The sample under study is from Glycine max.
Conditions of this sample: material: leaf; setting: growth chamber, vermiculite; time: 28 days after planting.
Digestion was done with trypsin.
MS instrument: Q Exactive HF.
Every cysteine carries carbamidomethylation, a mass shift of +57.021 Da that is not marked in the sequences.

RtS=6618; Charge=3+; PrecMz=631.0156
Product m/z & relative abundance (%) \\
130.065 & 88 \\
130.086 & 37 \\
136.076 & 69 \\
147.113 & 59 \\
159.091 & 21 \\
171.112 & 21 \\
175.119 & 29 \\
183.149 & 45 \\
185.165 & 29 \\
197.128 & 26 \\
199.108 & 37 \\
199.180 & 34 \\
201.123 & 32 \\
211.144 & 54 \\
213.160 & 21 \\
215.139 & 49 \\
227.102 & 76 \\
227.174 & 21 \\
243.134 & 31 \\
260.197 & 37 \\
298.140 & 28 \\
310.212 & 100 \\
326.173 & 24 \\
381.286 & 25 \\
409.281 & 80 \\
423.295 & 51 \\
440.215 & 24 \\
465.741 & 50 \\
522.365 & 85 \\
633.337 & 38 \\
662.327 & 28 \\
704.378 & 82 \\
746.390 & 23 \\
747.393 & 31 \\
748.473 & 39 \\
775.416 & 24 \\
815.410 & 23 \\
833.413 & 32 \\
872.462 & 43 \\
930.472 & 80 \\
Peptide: VPLVIPEVNPEAMQNIK
Probability: 0.99
Other possibilities: none
Mods: none; Theoretical neutral mass: 1890.0285 Da; Backbone bonds with an ion: 10 of 16; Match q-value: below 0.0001; Neutral mass: 1890.025 Da; Order not fixed by the main ion series: V1-P2, P6-N9, M13-N15
Peaks accounted for: [(147.113, "y1+"), (260.197, "y2+"), (633.337, "y5+"), (704.378, "y6+"), (833.413, "y7+"), (930.472, "y8+"), (465.741, "y8++"), (197.128, "b2+"), (310.212, "b3+"), (409.281, "b4+"), (522.365, "b5+"), (130.086, "y1-NH3+"), (815.410, "y7-H2O+"), (381.286, "a4+"), (183.149, "internal-PL-CO"), (185.165, "internal-LV-CO"), (199.108, "internal-PE-CO"), (211.144, "internal-PL"), (213.160, "internal-LV"), (227.102, "internal-PE"), (298.140, "internal-PEA"), (326.173, "internal-PEV"), (423.295, "internal-PLVI"), (440.215, "internal-PEVN")]